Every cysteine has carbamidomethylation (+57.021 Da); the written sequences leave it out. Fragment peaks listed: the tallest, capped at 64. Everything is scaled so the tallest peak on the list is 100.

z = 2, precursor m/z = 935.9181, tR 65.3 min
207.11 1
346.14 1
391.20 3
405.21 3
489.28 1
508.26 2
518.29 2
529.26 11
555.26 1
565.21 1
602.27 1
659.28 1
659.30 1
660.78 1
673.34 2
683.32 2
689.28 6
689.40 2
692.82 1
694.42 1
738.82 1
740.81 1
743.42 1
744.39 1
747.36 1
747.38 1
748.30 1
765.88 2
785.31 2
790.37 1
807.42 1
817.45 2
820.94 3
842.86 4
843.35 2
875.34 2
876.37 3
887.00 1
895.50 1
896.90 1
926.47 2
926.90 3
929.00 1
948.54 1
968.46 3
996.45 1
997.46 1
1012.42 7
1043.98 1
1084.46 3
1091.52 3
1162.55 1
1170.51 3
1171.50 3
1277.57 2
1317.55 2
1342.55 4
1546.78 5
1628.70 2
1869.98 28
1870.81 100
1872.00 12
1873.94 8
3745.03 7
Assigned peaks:
y4	529.26
y5 +C	689.28
y7 +HW	1012.42
y9 +SA	1170.51
y10 +F	1317.55
y10^2	659.28
y11^2 +Y	740.81
y13^2 +GF	842.86
b4	391.20
b9	996.45
b11 +WC	1342.55
b6-18	683.32
a9	968.46
prec-18^2	926.90
prec	1870.81
b9 13C	997.46
Rank 1: SVGFYFSAHWCPPCR, 0.99
Mods: only the fixed ones
Molecular formula: C86H115N23O21S2
Monoisotopic mass: 1869.8079 Da
Mass error: +7.3 ppm
Backbone bonds with an ion: 8 of 14
Precursor neutral mass: 1869.822 Da
Residues the ladder does not order: S1-V2, G3-F4, S7-A8, P12-R15

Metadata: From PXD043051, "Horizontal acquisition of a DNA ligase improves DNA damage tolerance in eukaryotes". In terms of species, the sample is from Adineta vaga. Experimental condition: material: whole animal soluble protein extract. Peptides were generated by digestion with trypsin. Note that the instrument was timsTOF Pro.